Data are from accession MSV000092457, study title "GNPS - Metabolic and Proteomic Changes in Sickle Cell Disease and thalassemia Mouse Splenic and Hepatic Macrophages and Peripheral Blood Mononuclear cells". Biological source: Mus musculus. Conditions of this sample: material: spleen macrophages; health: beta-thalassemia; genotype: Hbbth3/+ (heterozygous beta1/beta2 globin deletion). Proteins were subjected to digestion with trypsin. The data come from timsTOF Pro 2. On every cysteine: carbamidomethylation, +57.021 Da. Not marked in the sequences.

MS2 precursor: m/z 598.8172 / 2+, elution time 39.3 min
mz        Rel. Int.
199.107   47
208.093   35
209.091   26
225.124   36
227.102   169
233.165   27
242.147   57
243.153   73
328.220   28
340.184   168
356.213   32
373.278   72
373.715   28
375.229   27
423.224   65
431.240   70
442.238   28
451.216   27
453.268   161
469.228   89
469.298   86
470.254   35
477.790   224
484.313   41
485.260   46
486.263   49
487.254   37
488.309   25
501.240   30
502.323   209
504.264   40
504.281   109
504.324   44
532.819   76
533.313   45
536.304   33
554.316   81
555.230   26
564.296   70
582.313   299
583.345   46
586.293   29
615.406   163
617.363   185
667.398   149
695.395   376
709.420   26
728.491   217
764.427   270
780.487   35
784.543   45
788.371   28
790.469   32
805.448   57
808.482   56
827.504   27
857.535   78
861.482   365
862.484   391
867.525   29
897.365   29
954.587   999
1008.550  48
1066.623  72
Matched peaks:
375.229 y3+ +SLR
504.281 y4+ +E
617.363 y5+ +L
764.427 y6+ +F
861.482 y7+ +P
431.240 y7++
1008.550 y8+ +F
486.263 y4-H2O+
487.254 y4-NH3+
373.715 y6-H2O++
862.484 y7+ isotope
Sequence: STFPFLESLR (very strong)
Chemical formula: C56H85N13O16; Backbone bonds with an ion: 6 of 9
Apparently also in the isolation window: IQPEILELIK/2 at m/z 598.36, with b2+ 242.147, y3+ 373.278, y4+ 502.323, y5+ 615.406, y6+ 728.491, y7+ 857.535, y8+ 954.587